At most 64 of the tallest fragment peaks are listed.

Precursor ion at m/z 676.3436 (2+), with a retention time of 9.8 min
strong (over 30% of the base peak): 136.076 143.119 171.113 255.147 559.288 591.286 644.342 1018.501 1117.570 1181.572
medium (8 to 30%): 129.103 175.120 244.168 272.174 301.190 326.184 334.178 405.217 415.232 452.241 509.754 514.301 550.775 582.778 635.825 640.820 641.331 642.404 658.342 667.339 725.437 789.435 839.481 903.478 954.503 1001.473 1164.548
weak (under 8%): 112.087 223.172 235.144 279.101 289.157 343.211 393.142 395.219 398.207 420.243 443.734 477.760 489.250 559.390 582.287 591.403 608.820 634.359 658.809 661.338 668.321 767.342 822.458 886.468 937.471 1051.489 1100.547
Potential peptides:
#1 AVYDNM(ox)KVNGPK, 99%
PTMs: oxidation on M6 | Theoretical neutral mass: 1350.6602 Da | Backbone bonds with an ion: 10 of 11
Labelled peaks: 244.168 (y2); 301.190 (y3); 415.232 (y4); 514.301 (y5); 642.404 (y6); 789.435 (y7); 395.219 (y7 2+); 903.478 (y8); 452.241 (y8 2+); 1018.501 (y9); 509.754 (y9 2+); 1181.572 (y10); 591.286 (y10 2+); 640.820 (y11 2+); 171.113 (b2); 334.178 (b3); 1051.489 (b9); 129.103 (y1-H2O); 398.207 (y4-NH3); 725.437 (y7-CH4SO); 839.481 (y8-CH4SO); 420.243 (y8-CH4SO 2+); 443.734 (y8-NH3 2+); 954.503 (y9-CH4SO); 1001.473 (y9-NH3); 1117.570 (y10-CH4SO); 1164.548 (y10-NH3); 559.288 (y10-CH4SO 2+); 582.287 (y10-H2O 2+); 582.778 (y10-NH3 2+); 608.820 (y11-CH4SO 2+); 143.119 (a2); 644.342 (precursor-CH4SO 2+); 667.339 (precursor-H2O 2+); 279.101 (int(YD)); 393.142 (int(YDN)); 489.250 (int(NM(ox)KV)); 136.076 (Imm-Y)

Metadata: Organisms in this study: Nitratidesulfovibrio vulgaris str. Hildenborough and Methanococcus maripaludis S2. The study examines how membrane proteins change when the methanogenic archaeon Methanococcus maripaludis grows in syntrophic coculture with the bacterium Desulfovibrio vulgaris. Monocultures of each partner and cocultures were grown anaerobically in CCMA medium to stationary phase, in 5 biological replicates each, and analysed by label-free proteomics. The sample: material: whole cells; medium: CCMA medium, anaerobic, 37 °C; time: stationary phase. The peptides come from proteins digested with trypsin. Data were collected with HCD fragmentation on Orbitrap Exploris 480.